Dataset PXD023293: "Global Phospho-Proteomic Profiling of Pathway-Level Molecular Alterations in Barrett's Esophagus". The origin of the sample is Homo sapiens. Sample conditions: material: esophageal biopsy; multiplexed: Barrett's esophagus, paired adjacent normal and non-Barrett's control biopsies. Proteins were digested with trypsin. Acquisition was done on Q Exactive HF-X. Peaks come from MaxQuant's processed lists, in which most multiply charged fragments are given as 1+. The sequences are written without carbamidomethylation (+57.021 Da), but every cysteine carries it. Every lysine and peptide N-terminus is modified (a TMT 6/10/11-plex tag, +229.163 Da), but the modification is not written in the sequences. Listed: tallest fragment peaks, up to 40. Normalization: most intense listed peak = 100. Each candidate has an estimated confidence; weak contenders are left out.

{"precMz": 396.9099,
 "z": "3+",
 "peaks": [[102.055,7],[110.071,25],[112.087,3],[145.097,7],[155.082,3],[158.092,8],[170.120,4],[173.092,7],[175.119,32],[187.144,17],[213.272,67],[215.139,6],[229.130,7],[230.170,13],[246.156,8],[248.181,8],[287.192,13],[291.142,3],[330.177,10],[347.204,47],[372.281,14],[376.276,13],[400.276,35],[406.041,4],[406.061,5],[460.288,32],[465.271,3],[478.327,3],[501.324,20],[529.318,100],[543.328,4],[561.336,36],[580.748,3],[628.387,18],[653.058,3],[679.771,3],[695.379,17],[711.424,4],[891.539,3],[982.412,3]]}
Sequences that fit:
#1 GLEVTITAR (confidence 99%)
Modified residues: only the fixed ones | Calculated monoisotopic mass: 1187.7077 Da | Matched intensity: 73% | Taxon: Homo sapiens | Neutral mass: 1187.708 Da
Peak labels:
immonium E	102.055
immonium R-NH3	112.087
int. TA-CO	145.097
int. TA-H2O	155.082
y1-NH3	158.092
int. TA	173.092
y1	175.119
int. TI-CO	187.144
int. TI	215.139
y2-NH3	229.130
tag ion	230.170
y2	246.156
b1	287.192
y3-NH3	330.177
y3	347.204
a2	372.281
b2	400.276
y4	460.288
a3	501.324
b3	529.318
y5-H2O	543.328
y5	561.336
b4	628.387
b5-H2O	711.424